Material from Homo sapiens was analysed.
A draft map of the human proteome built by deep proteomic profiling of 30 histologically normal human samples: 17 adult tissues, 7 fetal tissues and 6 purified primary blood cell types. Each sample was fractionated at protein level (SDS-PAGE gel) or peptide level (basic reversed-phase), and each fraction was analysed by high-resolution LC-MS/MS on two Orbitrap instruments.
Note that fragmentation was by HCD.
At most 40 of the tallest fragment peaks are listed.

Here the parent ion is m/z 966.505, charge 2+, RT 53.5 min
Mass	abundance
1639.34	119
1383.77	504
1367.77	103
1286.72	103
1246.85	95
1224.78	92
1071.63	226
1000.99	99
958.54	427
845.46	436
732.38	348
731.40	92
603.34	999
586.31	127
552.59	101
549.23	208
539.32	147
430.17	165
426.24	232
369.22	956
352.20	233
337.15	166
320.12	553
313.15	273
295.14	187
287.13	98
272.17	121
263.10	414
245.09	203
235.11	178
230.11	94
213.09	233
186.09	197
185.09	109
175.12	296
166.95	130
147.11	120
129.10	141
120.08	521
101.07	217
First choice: N[+0.9840]FGQTPSQLLIEPHPPR [99%]
Mods: deamidation on N1; Formula: C87H134N24O26; Precursor neutral mass: 1930.995 Da; Residues whose order the peaks leave open: N1-F2, Q4-T5, S7-Q8, P13-H14
Peak identities: [(175.12, "y1"), (272.17, "y2"), (369.22, "y3"), (603.34, "y5"), (732.38, "y6"), (845.46, "y7"), (958.54, "y8"), (1071.63, "y9"), (1286.72, "y11"), (1383.77, "y12"), (263.10, "b2"), (320.12, "b3"), (549.23, "b5"), (352.20, "y3-NH3"), (586.31, "y5-NH3"), (245.09, "b2-H2O"), (430.17, "b4-H2O"), (235.11, "a2"), (185.09, "internal PS"), (186.09, "internal GQ"), (230.11, "internal QT"), (287.13, "internal GQT"), (295.14, "internal PSQ-H2O"), (313.15, "internal PSQ"), (426.24, "internal PSQL"), (539.32, "internal PSQLL"), (101.07, "Imm-Q"), (120.08, "Imm-F")]